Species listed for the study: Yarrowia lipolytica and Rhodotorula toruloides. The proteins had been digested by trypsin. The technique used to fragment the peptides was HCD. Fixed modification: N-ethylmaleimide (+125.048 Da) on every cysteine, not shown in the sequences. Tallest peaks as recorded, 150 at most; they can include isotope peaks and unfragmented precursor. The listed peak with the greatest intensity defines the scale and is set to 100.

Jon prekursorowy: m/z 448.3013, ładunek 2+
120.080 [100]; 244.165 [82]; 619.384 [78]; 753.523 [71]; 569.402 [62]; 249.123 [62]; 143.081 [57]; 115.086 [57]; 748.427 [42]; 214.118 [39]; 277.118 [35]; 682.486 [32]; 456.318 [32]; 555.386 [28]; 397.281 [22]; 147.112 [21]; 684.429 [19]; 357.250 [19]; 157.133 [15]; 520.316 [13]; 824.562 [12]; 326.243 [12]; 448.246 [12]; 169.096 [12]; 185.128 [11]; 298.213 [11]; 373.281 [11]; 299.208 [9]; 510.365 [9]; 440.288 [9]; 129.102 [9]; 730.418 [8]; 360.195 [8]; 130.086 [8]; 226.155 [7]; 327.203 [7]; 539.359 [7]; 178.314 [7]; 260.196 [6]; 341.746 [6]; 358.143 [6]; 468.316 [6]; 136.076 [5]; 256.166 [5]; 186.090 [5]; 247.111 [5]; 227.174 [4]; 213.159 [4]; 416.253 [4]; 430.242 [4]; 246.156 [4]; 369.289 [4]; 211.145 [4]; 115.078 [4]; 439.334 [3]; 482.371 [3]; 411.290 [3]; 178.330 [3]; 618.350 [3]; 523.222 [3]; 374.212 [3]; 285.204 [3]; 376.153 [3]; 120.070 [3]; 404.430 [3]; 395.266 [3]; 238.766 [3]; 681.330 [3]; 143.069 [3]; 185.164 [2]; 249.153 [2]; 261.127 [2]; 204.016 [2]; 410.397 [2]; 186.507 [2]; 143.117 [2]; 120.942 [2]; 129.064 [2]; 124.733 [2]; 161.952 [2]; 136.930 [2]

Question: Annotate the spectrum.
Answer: 147.112 y_1 | 244.165 y_2 | 357.250 y_3 | 456.318 y_4 | 569.402 y_5 | 285.204 y_5++ | 682.486 y_6 | 341.746 y_6++ | 753.523 y_7 | 824.562 y_8 | 143.081 b_2 | 214.118 b_3 | 327.203 b_4 | 440.288 b_5 | 539.359 b_6 | 129.102 y_1-H2O | 130.086 y_1-NH3 | 226.155 y_2-H2O | 115.086 a_2 | 299.208 a_4 | 157.133 int. AL-CO | 185.128 int. AL | 185.164 int. LV-CO | 211.145 int. IP | 213.159 int. LV | 227.174 int. LL | 256.166 int. AAL | 298.213 int. ALL | 326.243 int. LLV | 397.281 int. ALLV

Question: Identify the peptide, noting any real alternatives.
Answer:
  AAALLVIPK - 99%

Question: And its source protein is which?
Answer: T-complex protein 1 subunit alpha (Rt10032_c08g3569, A0A511KGS4, Rhodotorula toruloides), residues 454 to 462 (not unique: other genes encoding it, 2).

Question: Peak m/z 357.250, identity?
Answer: You are looking at y_3 at m/z 357.250, which corresponds to the last 3 residues (IPK), charge 1+.

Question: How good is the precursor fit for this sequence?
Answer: theoretical_mz=448.3024; error=-2.4 ppm.

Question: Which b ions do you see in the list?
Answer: b2, b3, b4, b5 and b6.